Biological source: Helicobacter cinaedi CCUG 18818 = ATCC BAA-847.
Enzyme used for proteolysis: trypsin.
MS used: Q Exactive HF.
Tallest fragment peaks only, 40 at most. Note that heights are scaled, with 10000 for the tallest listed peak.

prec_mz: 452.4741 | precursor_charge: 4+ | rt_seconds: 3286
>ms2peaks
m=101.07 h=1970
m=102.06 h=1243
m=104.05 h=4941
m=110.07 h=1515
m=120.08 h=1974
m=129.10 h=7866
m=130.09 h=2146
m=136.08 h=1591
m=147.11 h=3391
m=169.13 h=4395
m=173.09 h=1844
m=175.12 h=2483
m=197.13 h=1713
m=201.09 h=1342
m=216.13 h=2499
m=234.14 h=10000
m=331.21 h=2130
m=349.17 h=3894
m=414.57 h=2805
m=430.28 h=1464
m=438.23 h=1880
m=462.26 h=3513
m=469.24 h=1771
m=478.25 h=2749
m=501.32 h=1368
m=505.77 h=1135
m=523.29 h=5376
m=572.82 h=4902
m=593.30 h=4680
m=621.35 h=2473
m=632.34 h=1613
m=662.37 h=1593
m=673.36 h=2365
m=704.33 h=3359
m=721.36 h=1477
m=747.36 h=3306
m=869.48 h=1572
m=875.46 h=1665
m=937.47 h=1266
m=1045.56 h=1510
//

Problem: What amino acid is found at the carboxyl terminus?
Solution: Lysine [K].

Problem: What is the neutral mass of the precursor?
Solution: It comes to 1805.867 Da, via (m/z − 1.00728) × 4.

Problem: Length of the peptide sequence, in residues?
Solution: 16 residues in total.

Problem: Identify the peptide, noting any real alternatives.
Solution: SKHTITAESMQMLDSK
Assignment confidence: 0.99

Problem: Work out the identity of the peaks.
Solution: 234.14 y2 | 129.10 y1-H2O | 104.05 immonium M | 593.30 y5 | 349.17 y3 | 462.26 y4 | 147.11 y1 | 704.33 y6-NH3 | 478.25 b9^2 | 216.13 b2 | 130.09 y1-NH3 | 101.07 immonium Q | 173.09 int(TA) | 469.24 b9-H2O^2 | 110.07 immonium H | 721.36 y6 | 201.09 int(AE) | 937.47 b9-H2O | 102.06 immonium E
Probable second peptide in the scan: IPVGLKDNETIR/3 at m/z 452.26, with 175.12 y1 | 632.34 y5 | 747.36 y6 | 875.46 y7 | 1045.56 y9